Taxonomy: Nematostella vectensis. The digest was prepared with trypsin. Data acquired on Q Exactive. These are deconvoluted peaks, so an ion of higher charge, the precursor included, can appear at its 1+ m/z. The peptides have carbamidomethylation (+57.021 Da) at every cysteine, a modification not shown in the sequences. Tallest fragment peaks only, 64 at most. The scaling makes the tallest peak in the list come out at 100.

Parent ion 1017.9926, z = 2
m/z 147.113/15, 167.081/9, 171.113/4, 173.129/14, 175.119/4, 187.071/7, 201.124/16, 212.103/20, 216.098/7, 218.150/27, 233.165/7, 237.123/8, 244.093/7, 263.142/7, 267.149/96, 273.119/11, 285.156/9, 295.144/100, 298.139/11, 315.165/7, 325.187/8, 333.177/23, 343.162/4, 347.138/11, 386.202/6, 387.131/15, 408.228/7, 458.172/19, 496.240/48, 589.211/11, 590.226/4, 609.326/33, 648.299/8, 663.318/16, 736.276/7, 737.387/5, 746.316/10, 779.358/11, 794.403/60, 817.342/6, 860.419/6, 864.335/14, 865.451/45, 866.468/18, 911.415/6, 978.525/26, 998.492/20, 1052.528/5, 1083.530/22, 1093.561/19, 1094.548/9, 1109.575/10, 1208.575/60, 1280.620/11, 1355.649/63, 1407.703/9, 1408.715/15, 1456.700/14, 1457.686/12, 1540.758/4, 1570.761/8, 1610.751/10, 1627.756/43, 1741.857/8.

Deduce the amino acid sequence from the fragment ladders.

Since the precursor at m/z 1017.9926 has charge 2+, its neutral mass is 2033.971 Da.

y series | from C-terminus | start H2O + H+ (19.018):
y1 147.113: +128.095 = K
y2 218.150: +71.037 = A
y3 333.177: +115.027 = D
y4 496.240: +163.063 = Y
y5 609.326: +113.086 = L/I
y6 737.387: +128.061 = Q
y7 794.403: +57.016 = G
y9 978.525: +184.122 = tentatively A + L/I, order unknown
y10 1093.561: +115.036 = D
y11 1208.575: +115.014 = D
y12 1355.649: +147.074 = F
y13 1456.700: +101.051 = T
y15 1627.756: +171.056 = tentatively G + N, order unknown
MH+ exceeds the last y ion by 407.22, corresponding to a gap, left open

Take a proton (1.007) as the start and read the b series from the N-terminus:
b2 295.144: +294.137 = tentatively F + F
b3 408.228: +113.084 = L/I

Putting the steps together: <gap 294.137>L<gap 171.056>TFDD<gap 184.122>GQLYDAK. This is not a full sequence. Each L may be isoleucine.

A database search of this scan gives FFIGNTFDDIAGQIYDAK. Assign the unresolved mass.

294.137 = FF (calculated 294.137)
171.056 = GN (calculated 171.064)
184.122 = IA (calculated 184.121)
Calculated mass 2033.973 Da; observed 2033.971 Da.

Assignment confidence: 99%
Interpreted peaks: 147.113: y1; 218.150: y2; 333.177: y3; 496.240: y4; 609.326: y5; 737.387: y6; 794.403: y7; 978.525: y9; 1093.561: y10; 1208.575: y11; 1355.649: y12; 1456.700: y13; 1627.756: y15; 295.144: b2; 408.228: b3; 201.124: y2-NH3; 315.165: y3-H2O; 663.318: b6-NH3; 267.149: a2; 171.113: internal IG; 187.071: internal DA; 216.098: internal NT; 273.119: internal GNT; 285.156: internal IGN; 386.202: internal IGNT